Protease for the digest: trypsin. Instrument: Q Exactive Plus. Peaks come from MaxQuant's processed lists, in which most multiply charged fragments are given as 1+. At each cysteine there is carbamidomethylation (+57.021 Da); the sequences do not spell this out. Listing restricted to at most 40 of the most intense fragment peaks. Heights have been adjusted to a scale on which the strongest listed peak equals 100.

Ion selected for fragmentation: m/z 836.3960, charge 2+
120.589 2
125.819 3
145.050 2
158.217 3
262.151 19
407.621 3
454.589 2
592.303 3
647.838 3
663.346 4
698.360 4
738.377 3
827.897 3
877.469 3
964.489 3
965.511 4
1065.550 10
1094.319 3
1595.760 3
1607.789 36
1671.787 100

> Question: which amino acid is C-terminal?
Arginine, i.e. R.

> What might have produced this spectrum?
M[+15.9949]ETTQTSTIASKDSR
Est. probability: 0.99
Other possibilities: -

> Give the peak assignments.
y(2) (262.15); y(5) (592.30); y(12)^2 (647.84); y(6) (663.35); y(13)^2 (698.36); precursor-NH3^2 (827.90); y(8) (877.47); y(9) (964.49); y(10) (1065.55); precursor (1671.79)

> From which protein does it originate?
Serine transporter SdaC (sdaC, P0AAD7), residues 1 to 15.

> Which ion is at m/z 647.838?
m/z 647.838 is y(12)^2: the last 12 residues (TQTSTIASKDSR), charge 2+.